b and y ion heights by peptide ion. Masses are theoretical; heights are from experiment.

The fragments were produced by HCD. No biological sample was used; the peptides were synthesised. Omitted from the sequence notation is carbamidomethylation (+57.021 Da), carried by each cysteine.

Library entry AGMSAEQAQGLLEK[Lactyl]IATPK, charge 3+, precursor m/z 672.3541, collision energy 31
• 129.066:11 b2
• 147.113:37 y1
• 244.166:100 y2
• 260.106:8 b3
• 345.213:93 y3
• 347.138:18 b4
• 365.229:12 y6^2
• 416.250:12 y4
• 418.175:2 b5
• 486.292:25 y8^2
• 529.334:19 y5
• 547.218:6 b6
• 675.277:11 b7
• 729.451:23 y6
• 746.314:11 b8
• 799.443:7 y14^2
• 858.493:41 y7
• 874.372:7 b9
• 886.448:3 b17^2
• 931.394:28 b10
• 971.577:50 y8
• 972.509:9 y18^2
• 1044.478:10 b11
• 1141.683:27 y10
• 1286.604:21 b13
• 1340.778:5 y12

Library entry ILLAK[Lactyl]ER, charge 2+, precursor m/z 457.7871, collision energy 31
• 175.119:9 y1
• 227.175:40 b2
• 288.161:1 y4^2
• 304.162:3 y2
• 340.259:2 b3
• 344.703:7 y5^2
• 401.245:2 y6^2
• 411.297:1 b4
• 504.278:11 y3
• 575.315:42 y4
• 611.413:1 b5
• 688.399:100 y5
• 801.483:25 y6

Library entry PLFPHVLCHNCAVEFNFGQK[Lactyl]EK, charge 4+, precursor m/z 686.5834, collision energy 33
• 147.113:7 y1
• 211.144:41 b2
• 276.155:8 y2
• 296.666:10 b5^2
• 331.179:1 y5^2
• 346.200:3 b6^2
• 357.182:1 y8^3
• 358.213:24 b3
• 402.742:1 b7^2
• 404.714:8 y6^2
• 455.265:3 b4
• 476.271:39 y3
• 535.269:1 y8^2
• 592.324:6 b5
• 604.330:12 y4
• 661.352:100 y5
• 691.393:6 b6
• 773.376:1 b13^2
• 796.040:1 y19^3
• 804.477:7 b7
• 808.420:50 y6
• 922.463:25 y7
• 968.453:8 b16^2
• 1026.967:3 y16^2
• 1069.531:10 y8
• 1198.574:8 y9